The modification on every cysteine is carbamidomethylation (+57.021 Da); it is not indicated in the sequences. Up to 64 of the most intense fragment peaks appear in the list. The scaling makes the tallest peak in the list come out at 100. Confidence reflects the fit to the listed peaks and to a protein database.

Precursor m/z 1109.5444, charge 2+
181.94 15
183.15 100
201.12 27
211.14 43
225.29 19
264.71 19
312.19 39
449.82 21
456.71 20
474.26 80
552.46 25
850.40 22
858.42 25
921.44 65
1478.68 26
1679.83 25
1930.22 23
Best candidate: EVPITSIDDDVIAQM[Oxidation]TPTEK [0.60]
Neutral mass: 2217.074 Da
Marked peaks: {"a2": 201.12, "PIT internal": 312.19, "y4": 474.26, "y7": 850.40, "y8": 921.44, "y13": 1478.68}

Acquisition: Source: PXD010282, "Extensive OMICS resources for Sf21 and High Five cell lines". Species listed for the study: Spodoptera frugiperda and Trichoplusia ni. Sample conditions: strain: High Five; material: cells; extract: tryptic peptides, high pH reversed-phase prefractionated; method: MaxQuant Andromeda peak list, HCD FTMS. Protease for the digest: trypsin. Fragment m/z values are singly charged equivalents where a charge could be assigned, and as recorded otherwise.